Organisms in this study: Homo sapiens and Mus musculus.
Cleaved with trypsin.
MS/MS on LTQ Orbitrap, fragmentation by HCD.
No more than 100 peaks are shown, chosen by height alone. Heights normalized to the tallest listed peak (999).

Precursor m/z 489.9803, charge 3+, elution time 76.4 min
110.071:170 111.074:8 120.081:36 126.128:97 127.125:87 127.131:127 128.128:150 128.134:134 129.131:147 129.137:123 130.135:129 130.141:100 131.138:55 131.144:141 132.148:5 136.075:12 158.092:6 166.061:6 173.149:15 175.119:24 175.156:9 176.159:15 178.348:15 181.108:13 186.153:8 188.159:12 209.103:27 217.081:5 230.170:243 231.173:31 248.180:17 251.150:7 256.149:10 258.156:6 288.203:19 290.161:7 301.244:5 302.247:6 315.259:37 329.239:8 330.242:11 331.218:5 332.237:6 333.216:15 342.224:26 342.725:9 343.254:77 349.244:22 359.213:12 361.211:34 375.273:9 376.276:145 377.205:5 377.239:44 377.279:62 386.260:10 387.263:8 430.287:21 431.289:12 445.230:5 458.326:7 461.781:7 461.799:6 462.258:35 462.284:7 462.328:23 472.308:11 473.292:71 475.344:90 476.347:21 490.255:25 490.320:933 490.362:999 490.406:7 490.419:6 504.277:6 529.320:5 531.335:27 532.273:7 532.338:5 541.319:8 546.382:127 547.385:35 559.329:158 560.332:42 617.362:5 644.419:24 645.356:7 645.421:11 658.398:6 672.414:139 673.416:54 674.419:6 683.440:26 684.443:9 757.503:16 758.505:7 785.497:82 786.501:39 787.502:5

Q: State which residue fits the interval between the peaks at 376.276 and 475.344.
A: Gap: 99.068 | Match: valine (V) | Residue mass: 99.068

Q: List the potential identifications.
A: [+229.1629]-LSELLHAVK[+229.1629]
Conf.: firm
Alternative assignments: none

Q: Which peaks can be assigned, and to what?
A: 376.276 y1 | 475.344 y2 | 546.382 y3 | 683.440 y4 | 342.224 y4^2 | 343.254 b1 | 430.287 b2 | 559.329 b3 | 672.414 b4 | 785.497 b5 | 461.781 b6^2 | 541.319 b3-H2O | 315.259 a1 | 531.335 a3 | 644.419 a4 | 757.503 a5 | 181.108 internal-HA-CO | 209.103 internal-HA | 217.081 internal-SE | 251.150 internal-LH | 110.071 immonium H | 230.170 tag ion | 126.128 reporter ion | 127.125 reporter ion | 127.131 reporter ion | 128.128 reporter ion | 128.134 reporter ion | 129.131 reporter ion | 129.137 reporter ion | 130.135 reporter ion | 130.141 reporter ion | 131.138 reporter ion | 131.144 reporter ion | 111.074 immonium H 13C | 132.148 reporter ion 13C | 231.173 tag ion 13C | 342.725 y4^2 13C | 377.279 y1 13C | 431.289 b2 13C | 462.284 b6^2 13C | 476.347 y2 13C | 532.338 a3 13C | 547.385 y3 13C | 560.332 b3 13C | 645.421 a4 13C | 673.416 b4 13C | 674.419 b4 13C2 | 684.443 y4 13C | 758.505 a5 13C | 786.501 b5 13C | 787.502 b5 13C2

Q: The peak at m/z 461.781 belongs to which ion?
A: The peak at m/z 461.781 is the ion b6^2, which here means the first 6 residues (LSELLH), charge 2+.

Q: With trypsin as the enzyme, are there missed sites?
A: No missed sites.

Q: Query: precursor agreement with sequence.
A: The calculated m/z is 489.9815, so the error is -2.4 ppm.

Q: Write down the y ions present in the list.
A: y1, y2, y3 and y4.